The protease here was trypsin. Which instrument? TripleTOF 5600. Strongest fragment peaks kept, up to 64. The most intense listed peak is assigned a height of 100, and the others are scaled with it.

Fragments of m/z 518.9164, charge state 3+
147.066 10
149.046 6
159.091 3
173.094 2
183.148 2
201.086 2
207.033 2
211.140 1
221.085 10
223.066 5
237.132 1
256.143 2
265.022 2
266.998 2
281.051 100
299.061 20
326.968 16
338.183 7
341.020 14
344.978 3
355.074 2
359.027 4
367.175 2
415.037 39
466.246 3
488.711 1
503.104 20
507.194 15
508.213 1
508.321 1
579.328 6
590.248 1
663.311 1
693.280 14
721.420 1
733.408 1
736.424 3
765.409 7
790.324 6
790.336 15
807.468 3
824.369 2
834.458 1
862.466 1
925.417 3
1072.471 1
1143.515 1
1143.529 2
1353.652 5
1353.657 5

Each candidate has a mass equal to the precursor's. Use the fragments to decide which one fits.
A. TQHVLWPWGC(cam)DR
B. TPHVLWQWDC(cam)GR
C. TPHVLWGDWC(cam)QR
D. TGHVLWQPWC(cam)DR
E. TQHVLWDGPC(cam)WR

TQHVLWPWGC(cam)DR (A).

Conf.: probable
Peak identities:
ion	m/z
imm W	159.091
b3	367.175
b4	466.246
y7++	488.711
y4	507.194
b5	579.328
y10++	663.311
y5	693.280
b6	765.409
y6	790.336
b7	862.466
y8-NH3	1072.471